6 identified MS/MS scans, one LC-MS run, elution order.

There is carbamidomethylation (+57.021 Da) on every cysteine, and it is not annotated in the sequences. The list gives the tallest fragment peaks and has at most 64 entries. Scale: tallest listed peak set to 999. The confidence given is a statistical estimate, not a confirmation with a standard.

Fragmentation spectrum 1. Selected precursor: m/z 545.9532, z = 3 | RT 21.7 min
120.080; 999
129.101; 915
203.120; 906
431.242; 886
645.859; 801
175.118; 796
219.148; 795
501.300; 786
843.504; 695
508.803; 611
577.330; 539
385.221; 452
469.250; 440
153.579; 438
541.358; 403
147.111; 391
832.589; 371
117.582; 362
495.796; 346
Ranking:
1) MVDHHKEFAPLRR [0.90]
Mods: none
Precursor error: -5.2 ppm
Identified fragments: imm. F = 120.080, a(2) = 203.120, y(10)(2+) = 645.859, y(1) = 175.118, y(8)(2+) = 508.803, y(9)(2+) = 577.330, y(11)(3+) = 469.250, y(4) = 541.358

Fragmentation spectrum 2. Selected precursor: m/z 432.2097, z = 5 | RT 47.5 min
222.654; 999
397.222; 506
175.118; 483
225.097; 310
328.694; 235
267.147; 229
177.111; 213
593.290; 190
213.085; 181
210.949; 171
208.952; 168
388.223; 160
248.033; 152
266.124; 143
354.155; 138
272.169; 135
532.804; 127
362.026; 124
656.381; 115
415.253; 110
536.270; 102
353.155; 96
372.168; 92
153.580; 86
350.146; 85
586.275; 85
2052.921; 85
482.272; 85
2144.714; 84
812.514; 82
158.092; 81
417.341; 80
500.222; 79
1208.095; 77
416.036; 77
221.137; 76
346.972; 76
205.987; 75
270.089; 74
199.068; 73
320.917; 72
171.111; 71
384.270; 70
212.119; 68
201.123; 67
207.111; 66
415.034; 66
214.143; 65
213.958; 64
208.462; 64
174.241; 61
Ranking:
1) FFSHQPDLNYDHPDLRR [0.90]
Mods: none
Precursor error: -3.1 ppm
Identified fragments: y(3)(2+) = 222.654, y(6)(2+) = 397.222, y(1) = 175.118, int(SH) = 225.097, y(5)(2+) = 328.694, a(2) = 267.147, y(9)(2+) = 593.290, int(PD) = 213.085, int(HQ) = 266.124, int(FSH-H2O) = 354.155, y(5) = 656.381, y(8)(2+) = 536.270, int(SHQ) = 353.155, int(FSH) = 372.168, int(DHP) = 350.146, int(PDLR) = 482.272, y(1)-NH3 = 158.092, int(FSHQ) = 500.222, y(3)-NH3(2+) = 214.143

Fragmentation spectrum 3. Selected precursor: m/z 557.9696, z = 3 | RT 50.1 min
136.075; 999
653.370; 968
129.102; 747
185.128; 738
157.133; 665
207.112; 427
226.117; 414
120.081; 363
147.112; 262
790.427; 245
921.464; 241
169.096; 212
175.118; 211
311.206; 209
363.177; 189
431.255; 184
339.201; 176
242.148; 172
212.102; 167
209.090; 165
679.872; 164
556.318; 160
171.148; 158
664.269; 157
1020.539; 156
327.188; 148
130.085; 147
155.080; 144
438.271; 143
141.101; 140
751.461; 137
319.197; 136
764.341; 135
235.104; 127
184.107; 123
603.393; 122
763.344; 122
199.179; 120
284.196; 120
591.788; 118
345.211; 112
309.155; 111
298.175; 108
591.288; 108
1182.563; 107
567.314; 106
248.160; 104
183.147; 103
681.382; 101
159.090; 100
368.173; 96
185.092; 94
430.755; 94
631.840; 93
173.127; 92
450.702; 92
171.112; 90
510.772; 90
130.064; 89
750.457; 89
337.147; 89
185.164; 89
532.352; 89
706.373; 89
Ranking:
1) LAEPGAIVMHPGPINR [0.99]
Mods: none
Precursor error: -3.4 ppm
Identified fragments: y(6) = 653.370, b(2) = 185.128, a(2) = 157.133, int(PGA) = 226.117, y(7) = 790.427, y(8) = 921.464, y(1) = 175.118, int(PGAI) = 339.201, int(GAI) = 242.148, y(13)(2+) = 679.872, y(5) = 556.318, y(9) = 1020.539, y(6)(2+) = 327.188, int(PGAIV) = 438.271, int(AIV) = 284.196, y(10)(2+) = 567.314, int(VMH) = 368.173, y(9)(2+) = 510.772

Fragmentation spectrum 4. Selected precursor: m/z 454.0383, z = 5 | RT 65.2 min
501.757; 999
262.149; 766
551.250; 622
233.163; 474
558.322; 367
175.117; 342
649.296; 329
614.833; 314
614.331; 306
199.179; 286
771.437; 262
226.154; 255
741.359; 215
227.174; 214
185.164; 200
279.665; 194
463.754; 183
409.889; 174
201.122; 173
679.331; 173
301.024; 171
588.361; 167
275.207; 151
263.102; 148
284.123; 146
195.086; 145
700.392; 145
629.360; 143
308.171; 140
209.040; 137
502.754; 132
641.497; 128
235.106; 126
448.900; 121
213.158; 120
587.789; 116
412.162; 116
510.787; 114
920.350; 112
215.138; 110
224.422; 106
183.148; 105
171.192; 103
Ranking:
1) HGIQDLFIDPKPFAGRPDSR [0.90]
Mods: none
Precursor error: -4.6 ppm
Identified fragments: y(9)(2+) = 501.757, y(2) = 262.149, b(5) = 551.250, y(1) = 175.117, y(11)(2+) M+1 = 614.833, y(11)(2+) = 614.331, y(7)-NH3 = 741.359, y(11)(3+) = 409.889, b(2) = 195.086, b(3) = 308.171

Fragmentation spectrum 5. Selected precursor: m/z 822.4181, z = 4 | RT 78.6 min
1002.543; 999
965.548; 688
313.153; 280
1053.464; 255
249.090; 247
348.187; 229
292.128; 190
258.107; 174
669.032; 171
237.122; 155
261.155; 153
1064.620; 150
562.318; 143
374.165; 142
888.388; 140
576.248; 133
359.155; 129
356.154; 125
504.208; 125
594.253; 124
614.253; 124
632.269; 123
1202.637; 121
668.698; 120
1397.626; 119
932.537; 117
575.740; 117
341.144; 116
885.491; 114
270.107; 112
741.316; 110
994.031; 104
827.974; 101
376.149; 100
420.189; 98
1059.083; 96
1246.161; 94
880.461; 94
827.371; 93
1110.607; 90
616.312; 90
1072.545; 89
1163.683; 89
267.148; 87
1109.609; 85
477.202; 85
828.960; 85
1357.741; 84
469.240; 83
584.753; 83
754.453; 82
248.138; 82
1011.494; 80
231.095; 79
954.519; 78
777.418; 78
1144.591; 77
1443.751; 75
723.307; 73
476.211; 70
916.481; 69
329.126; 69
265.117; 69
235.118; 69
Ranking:
1) AGETYQFSGQTIPHDALIGRPDGTLVTLSGGK [0.90]
Mods: none
Precursor error: -6.0 ppm
Identified fragments: y(20)(2+) = 1002.543, y(4) = 348.187, int(FSG) = 292.128, b(3) = 258.107, y(20)(3+) M+1 = 669.032, y(3) = 261.155, y(6) = 562.318, int(SGQT) = 374.165, b(4) = 359.155, b(5)-H2O = 504.208, b(6)-H2O = 632.269, y(20)(3+) = 668.698, y(10) = 932.537, b(4)-H2O = 341.144, y(18)(2+) = 885.491, int(PDG) = 270.107, y(20)-NH3(2+) = 994.031, y(17)(2+) = 827.974, int(QFSG) = 420.189, y(21)(2+) = 1059.083, y(31)(3+) = 1072.545, y(22)(2+) = 1109.609, y(14) = 1357.741

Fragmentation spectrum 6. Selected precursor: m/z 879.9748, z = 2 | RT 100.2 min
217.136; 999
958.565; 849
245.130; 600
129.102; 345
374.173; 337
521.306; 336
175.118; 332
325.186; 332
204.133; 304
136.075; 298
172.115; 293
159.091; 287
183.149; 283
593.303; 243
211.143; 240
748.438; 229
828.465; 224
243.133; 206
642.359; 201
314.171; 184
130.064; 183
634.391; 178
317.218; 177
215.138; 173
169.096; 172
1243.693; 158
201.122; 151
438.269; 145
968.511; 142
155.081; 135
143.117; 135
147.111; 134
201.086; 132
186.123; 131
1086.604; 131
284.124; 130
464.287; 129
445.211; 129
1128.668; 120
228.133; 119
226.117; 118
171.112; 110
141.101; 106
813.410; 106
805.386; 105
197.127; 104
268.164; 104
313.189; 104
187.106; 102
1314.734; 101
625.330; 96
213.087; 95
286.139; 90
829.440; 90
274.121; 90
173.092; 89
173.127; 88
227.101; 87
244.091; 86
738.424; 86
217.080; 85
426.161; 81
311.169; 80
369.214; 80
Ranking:
1) MLEAADGLPINLGFLGK [0.99]
Mods: none
Precursor error: -2.0 ppm
Identified fragments: a(2) = 217.136, y(9) = 958.565, b(2) = 245.130, y(1)-H2O = 129.102, b(3) = 374.173, y(5) = 521.306, int(PIN) = 325.186, y(2) = 204.133, y(7) = 748.438, int(PINLGF) = 642.359, int(LEA) = 314.171, y(6) = 634.391, y(3) = 317.218, y(12) = 1243.693, int(LPIN) = 438.269, y(1) = 147.111, y(2)-H2O = 186.123, y(4) = 464.287, b(4) = 445.211, y(11) = 1128.668, int(GLP) = 268.164, y(2)-NH3 = 187.106, y(13) = 1314.734, int(DGL) = 286.139, int(ADG) = 244.091

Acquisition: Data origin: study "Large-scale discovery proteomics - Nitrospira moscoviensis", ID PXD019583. Sample from Nitrospira moscoviensis. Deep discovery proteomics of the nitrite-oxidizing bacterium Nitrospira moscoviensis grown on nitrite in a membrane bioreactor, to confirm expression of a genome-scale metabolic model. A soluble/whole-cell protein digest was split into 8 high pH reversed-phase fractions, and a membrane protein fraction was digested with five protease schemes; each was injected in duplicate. The sample: run type: fraction series; strain: M-1; genome: NZ_CP011801.1; material: cells; medium: NOB mineral salts medium with nitrite; setting: membrane bioreactor, steady state; extract: soluble protein fraction, high pH reversed-phase fractionated; fraction: high pH fraction 6. Enzyme used for proteolysis: trypsin. MS/MS acquired on Q Exactive.